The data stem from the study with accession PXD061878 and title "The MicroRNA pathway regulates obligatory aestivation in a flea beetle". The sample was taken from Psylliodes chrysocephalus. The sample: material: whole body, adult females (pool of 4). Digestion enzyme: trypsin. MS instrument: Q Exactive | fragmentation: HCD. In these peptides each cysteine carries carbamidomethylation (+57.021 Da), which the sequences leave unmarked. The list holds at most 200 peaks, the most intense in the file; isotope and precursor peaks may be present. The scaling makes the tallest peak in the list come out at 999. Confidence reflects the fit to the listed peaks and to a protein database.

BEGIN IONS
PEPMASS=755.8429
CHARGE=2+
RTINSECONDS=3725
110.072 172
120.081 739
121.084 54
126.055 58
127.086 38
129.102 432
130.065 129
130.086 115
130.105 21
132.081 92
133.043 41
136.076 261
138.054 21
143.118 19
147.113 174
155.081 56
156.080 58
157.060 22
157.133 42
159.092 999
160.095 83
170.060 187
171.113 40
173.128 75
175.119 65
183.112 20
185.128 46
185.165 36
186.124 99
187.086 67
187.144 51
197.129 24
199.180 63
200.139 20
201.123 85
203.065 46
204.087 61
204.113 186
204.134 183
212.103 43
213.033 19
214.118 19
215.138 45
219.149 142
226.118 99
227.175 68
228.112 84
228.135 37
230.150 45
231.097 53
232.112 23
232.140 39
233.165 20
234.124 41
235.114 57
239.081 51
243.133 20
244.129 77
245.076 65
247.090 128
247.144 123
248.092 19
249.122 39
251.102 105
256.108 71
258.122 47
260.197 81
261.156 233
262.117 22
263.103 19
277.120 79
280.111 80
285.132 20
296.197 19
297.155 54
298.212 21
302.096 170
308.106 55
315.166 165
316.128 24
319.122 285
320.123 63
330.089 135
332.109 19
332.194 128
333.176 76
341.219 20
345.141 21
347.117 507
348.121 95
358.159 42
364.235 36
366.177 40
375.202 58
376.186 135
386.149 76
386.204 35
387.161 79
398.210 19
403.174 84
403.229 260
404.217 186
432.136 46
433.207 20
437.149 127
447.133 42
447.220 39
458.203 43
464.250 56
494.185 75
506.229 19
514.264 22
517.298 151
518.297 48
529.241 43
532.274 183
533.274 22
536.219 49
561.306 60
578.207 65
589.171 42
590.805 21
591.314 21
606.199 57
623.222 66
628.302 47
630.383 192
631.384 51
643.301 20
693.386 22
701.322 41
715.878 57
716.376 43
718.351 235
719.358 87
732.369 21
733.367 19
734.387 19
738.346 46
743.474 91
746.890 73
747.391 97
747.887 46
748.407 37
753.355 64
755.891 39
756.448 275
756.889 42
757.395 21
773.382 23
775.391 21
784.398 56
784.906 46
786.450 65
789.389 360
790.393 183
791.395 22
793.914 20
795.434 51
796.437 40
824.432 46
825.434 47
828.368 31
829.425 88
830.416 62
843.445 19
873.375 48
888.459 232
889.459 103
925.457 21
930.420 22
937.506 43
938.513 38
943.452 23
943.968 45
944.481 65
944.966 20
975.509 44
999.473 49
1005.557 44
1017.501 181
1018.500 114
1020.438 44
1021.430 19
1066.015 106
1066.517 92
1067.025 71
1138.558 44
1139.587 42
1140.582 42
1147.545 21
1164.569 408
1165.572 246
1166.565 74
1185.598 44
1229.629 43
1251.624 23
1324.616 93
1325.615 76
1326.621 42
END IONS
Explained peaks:
147.113 → y(1) +K
261.156 → y(2) +N
332.194 → y(3) +A
403.229 → y(4) +A
532.274 → y(5) +E
718.351 → y(6) +W
789.389 → y(7) +A
888.459 → y(8) +V
1017.501 → y(9) +E
1164.569 → y(10) +F
347.117 → b(2) +WC
494.185 → b(3) +F
623.222 → b(4) +E
129.102 → y(1)-H2O
130.086 → y(1)-NH3
244.129 → y(2)-NH3
315.166 → y(3)-NH3
386.204 → y(4)-NH3
514.264 → y(5)-H2O
701.322 → y(6)-NH3
1147.545 → y(10)-NH3
319.122 → a(2)
143.118 → internal VA-CO
171.113 → internal VA
249.122 → internal FE-CO
258.122 → internal AW
277.120 → internal FE
280.111 → internal CF-CO
308.106 → internal CF
316.128 → internal WE
376.186 → internal FEV
437.149 → internal CFE
447.220 → internal FEVA
458.203 → internal AWEA
536.219 → internal CFEV
120.081 → imm. F
133.043 → imm. C(cam)
159.092 → imm. W
121.084 → imm. F M+1
130.105 → y(1)-H2O M+1
160.095 → imm. W M+1
320.123 → a(2) M+1
348.121 → b(2) M+1
533.274 → y(5) M+1
719.358 → y(6) M+1
790.393 → y(7) M+1
791.395 → y(7) M+2
889.459 → y(8) M+1
1018.500 → y(9) M+1
1165.572 → y(10) M+1
1166.565 → y(10) M+2
Best hit: WCFEVAWEAANK 0.99
Modified residues: only the fixed ones
Elemental formula: C70H95N17O19S
Calculated monoisotopic mass: 1509.6711 Da
Precursor error: +0.1 ppm
Share of listed intensity explained: 47%
Cleavages seen: 10 of 11
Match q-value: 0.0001
From protein: Glycogen [starch] synthase (PSYICH_LOCUS8756, A0A9P0GFC7)
Order not shown by the fragments: W1-C2